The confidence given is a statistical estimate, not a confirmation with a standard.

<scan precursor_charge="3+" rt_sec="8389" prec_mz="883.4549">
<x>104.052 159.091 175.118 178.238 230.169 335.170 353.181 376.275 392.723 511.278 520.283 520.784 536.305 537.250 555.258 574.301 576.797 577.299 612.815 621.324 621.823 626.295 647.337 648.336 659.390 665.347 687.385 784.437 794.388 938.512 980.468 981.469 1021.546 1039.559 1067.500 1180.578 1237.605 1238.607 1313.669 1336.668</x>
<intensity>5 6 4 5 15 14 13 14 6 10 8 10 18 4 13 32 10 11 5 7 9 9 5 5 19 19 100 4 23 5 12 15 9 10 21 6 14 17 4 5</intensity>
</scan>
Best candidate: (tmt)-ETNIPPGTMAAVGLSWEEC(cam)K(tmt)
ID confidence: confident, 99%
Other possibilities: none close
Mods: a TMT 6/10/11-plex tag on the N-terminus, carbamidomethylation on C19 and a TMT 6/10/11-plex tag on K20 | Molecular formula: C110[13C]8H188N26[15N]2O36S2 | Calculated monoisotopic mass: 2647.3392 Da | Precursor error: +1.4 ppm | Protein match: Fatty acid synthase (FASN, A0ABI7YDG3) | Species: Felis catus | Neutral mass: 2647.343 Da | Order not fixed by the main ion series: E1-N3, P6-G7, M9-A11
Peak labels:
* 687.385 = b4
* 574.301 = b3
* 794.388 = y4
* 1067.500 = y6
* 665.347 = y3
* 659.390 = a4
* 536.305 = y2
* 1238.607 = y8+i
* 230.169 = intact tag
* 1237.605 = y8
* 376.275 = y1
* 353.181 = int PPGT
* 555.258 = int PPGTMA
* 980.468 = y5
* 1039.559 = b8
* 1021.546 = b8-H2O
* 1180.578 = y7
* 159.091 = Imm-W
* 104.052 = Imm-M
* 938.512 = b7
* 1336.668 = y9
* 647.337 = y3-H2O
* 784.437 = b5

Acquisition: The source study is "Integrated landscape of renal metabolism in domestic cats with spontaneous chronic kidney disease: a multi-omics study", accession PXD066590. Species sampled: Felis catus. Recorded for this sample: material: kidney cortex. The protease used was trypsin. These spectra were measured on Orbitrap Fusion Lumos.